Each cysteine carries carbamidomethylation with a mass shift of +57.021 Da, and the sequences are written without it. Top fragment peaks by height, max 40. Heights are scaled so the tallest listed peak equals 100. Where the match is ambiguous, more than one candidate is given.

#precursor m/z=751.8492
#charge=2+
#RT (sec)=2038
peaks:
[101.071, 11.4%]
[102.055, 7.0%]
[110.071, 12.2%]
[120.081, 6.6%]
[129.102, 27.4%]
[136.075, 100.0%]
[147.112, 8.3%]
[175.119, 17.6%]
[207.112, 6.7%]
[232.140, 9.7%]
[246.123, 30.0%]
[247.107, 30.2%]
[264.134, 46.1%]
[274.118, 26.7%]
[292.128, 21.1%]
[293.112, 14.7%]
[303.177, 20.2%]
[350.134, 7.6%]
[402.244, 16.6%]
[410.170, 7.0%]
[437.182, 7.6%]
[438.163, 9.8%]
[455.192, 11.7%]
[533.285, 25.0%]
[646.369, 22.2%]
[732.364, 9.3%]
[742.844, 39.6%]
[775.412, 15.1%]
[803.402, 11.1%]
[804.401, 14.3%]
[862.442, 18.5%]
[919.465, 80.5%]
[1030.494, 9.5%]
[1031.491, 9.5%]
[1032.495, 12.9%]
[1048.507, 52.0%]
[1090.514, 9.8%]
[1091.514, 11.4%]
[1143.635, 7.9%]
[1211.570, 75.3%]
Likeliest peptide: QYYEGSEIMVAGR - 99%
Molecular formula: C65H99N17O22S | Intensity explained: 77% | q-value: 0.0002 | Precursor neutral mass: 1501.684 Da | Stretches of unproven order: Q1-Y2
Identified fragments: 101.071 a1, 102.055 Imm-E, 136.075 Imm-Y, 175.119 y1, 232.140 y2, 264.134 a2, 274.118 b2-H2O, 292.128 b2, 293.112 internal YE, 303.177 y3, 350.134 internal YEG, 402.244 y4, 437.182 b3-H2O, 438.163 b3-NH3, 455.192 b3, 533.285 y5, 646.369 y6, 742.844 parent-H2O^2, 775.412 y7, 862.442 y8, 919.465 y9, 1030.494 y10-H2O, 1031.491 y10-H2O 13C, 1048.507 y10, 1211.570 y11

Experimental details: Digest: trypsin. Instrument for these spectra: Q Exactive HF-X.